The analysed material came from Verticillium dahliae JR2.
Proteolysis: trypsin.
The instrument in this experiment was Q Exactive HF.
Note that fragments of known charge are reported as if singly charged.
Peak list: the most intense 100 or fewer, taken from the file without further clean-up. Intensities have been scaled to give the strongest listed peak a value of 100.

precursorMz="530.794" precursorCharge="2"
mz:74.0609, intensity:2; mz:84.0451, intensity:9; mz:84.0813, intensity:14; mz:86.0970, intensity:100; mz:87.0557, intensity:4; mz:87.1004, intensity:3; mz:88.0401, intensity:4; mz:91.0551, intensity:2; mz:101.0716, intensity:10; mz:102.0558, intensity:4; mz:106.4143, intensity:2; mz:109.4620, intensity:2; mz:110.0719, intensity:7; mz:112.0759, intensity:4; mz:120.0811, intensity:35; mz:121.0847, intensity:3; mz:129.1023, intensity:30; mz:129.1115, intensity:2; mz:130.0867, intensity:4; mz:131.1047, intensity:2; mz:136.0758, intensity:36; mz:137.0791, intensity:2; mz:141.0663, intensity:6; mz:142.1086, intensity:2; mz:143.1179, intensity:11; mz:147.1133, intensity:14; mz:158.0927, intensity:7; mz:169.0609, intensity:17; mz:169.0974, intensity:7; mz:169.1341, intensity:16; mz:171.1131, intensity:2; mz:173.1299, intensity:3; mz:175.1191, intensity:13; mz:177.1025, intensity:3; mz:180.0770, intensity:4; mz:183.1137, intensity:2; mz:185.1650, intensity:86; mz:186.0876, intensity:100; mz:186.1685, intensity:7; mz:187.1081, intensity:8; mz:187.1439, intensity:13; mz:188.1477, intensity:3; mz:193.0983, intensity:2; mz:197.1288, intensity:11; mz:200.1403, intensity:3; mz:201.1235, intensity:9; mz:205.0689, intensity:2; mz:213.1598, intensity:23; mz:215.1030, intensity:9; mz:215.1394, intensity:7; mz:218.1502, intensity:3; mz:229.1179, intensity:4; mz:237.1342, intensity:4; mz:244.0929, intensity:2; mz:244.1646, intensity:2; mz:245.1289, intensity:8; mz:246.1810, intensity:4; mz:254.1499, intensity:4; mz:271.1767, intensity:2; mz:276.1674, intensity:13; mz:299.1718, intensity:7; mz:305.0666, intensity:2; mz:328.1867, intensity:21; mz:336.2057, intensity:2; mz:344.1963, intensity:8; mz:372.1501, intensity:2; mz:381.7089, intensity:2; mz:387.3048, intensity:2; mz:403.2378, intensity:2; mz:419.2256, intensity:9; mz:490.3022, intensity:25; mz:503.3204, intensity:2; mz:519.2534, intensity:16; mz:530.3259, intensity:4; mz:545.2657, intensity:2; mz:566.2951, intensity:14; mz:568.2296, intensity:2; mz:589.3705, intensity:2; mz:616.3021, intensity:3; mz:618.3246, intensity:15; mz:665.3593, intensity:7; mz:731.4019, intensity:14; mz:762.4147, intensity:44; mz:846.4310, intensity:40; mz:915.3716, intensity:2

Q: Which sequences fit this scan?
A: {"ANIPVFSNAK": "99%"}

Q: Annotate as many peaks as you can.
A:
84.0813,imm(K-17)
86.0970,imm(L/I)
87.0557,imm(N)
87.1004,imm(L/I) M+1
120.0811,imm(F)
121.0847,imm(F) M+1
129.1023,y1-18
130.0867,y1-17
147.1133,y1
158.0927,a2
169.0609,b2-17
186.0876,b2
200.1403,y2-18
201.1235,y2-17
218.1502,y2
271.1767,a3
299.1718,b3
344.1963,int PVF
381.7089,y7^2
419.2256,y4
566.2951,y5
665.3593,y6
762.4147,y7